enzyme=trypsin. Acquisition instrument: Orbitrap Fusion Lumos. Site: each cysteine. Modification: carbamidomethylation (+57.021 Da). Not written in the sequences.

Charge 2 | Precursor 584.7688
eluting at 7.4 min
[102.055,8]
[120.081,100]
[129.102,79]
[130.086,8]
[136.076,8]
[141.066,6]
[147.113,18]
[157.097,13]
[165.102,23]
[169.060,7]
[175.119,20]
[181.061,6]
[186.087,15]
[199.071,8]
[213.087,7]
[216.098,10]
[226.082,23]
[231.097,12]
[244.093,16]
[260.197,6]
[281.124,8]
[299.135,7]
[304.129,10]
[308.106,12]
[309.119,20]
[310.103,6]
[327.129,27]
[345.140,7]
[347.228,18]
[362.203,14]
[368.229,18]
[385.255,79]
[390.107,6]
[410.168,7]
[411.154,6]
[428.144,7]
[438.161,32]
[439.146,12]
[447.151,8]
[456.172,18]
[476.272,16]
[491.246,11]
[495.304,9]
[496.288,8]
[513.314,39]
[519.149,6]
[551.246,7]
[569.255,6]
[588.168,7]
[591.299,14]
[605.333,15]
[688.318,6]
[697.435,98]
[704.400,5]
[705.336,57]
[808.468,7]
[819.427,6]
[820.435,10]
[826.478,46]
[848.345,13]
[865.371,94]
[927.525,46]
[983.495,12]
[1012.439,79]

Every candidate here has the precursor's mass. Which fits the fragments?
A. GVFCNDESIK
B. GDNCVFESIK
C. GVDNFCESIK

The answer is A. Looking at matched b and y ions, we get 9 for A, 4 for B and 6 for C.

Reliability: 99%
Assigned peaks: y1 (147.113), y2 (260.197), y3 (347.228), y4 (476.272), y5 (591.299), y6 (705.336), y7 (865.371), y8 (1012.439), b2 (157.097), y1-17 (130.086), y6-17 (688.318), y7-17 (848.345), a2 (129.102), CND internal (390.107), CNDE internal (519.149), imm(E) (102.055), imm(F) (120.081)